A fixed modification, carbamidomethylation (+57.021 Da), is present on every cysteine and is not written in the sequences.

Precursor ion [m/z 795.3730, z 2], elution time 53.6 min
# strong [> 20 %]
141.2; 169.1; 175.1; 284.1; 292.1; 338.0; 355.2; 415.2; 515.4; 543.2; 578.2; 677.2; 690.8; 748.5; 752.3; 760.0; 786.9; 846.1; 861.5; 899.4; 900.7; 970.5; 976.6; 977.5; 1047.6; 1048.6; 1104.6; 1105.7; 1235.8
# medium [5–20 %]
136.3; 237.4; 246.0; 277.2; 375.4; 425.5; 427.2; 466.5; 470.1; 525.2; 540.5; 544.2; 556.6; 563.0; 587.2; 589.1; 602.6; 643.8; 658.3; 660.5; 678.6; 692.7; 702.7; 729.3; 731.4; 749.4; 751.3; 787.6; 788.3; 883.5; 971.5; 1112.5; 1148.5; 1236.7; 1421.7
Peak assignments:
175.1 y1 +R
578.2 y5
677.2 y6 +V
748.5 y7 +A
861.5 y8 +I
976.6 y9 +D
1047.6 y10 +A
1104.6 y11 +G
1235.8 y12 +M
1421.7 y14 +GE
760.0 y15 2+ +P
169.1 b2 +AP
355.2 b4 +GE
543.2 b6 +MG
729.3 b8 +AD
731.4 y7-NH3
525.2 b6-H2O
141.2 a2
515.4 a6 or y10-H2O 2+
749.4 y7 13C
977.5 y9 13C
1105.7 y11 13C
1236.7 y12 13C
Match: APGEMGADIAVGSMQR
Estimated confidence: 99%
Modified residues: none; Elemental formula: C64H108N20O23S2; Theoretical neutral mass: 1588.7338 Da; Precursor error: -1.5 ppm; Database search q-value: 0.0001; Taxon: Methylorubrum extorquens; Order taken from the database: G3-E4, G12-Q15

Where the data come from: The sample under study is from Methylorubrum extorquens PA1. The sample: strain: PA1; material: bacterial cells; setting: in planta (Arabidopsis thaliana phyllosphere). Proteins were cut into peptides with trypsin. Acquisition details: instrument Orbitrap Fusion, fragmentation HCD. Fragments were measured at unit resolution, so match them within 0.5 m/z.